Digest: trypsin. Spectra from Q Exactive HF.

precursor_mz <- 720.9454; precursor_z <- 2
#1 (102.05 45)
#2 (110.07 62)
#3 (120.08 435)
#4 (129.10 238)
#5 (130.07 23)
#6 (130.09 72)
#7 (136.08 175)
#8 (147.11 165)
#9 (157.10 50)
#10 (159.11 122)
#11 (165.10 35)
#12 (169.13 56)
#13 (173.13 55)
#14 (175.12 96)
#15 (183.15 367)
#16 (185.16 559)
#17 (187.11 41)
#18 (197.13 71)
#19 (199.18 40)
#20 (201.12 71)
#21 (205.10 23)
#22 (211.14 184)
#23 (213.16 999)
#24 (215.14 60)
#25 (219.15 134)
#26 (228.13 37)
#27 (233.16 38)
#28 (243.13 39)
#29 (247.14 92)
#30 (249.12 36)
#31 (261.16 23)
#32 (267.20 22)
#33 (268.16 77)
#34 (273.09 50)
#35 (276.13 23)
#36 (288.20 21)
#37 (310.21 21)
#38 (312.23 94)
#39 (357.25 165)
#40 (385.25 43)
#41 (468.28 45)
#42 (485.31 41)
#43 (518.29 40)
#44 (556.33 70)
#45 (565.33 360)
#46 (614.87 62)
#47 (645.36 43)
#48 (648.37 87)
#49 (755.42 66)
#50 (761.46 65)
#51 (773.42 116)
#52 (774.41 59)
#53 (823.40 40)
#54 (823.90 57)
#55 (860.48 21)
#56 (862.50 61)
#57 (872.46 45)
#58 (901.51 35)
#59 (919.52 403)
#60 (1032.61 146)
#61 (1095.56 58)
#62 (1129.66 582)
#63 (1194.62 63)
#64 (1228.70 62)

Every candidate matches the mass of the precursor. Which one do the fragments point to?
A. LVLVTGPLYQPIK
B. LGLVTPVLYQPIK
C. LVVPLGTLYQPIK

C, which is LVVPLGTLYQPIK.

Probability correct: 99%
Peak annotations:
129.10  y1-18
130.09  y1-17
136.08  immonium Y
147.11  y1
169.13  internal VP-28
183.15  internal PL-28
185.16  a2
197.13  internal VP
211.14  internal PL
213.16  b2
215.14  internal TL
268.16  internal PLG
310.21  internal VPL
312.23  b3
357.25  y3
468.28  y4-17
485.31  y4
556.33  y10-18(2+)
565.33  y10(2+)
614.87  y11(2+)
645.36  internal PLGTLY
648.37  y5
761.46  y6
862.50  y7
901.51  y8-18
919.52  y8
1032.61  y9
1129.66  y10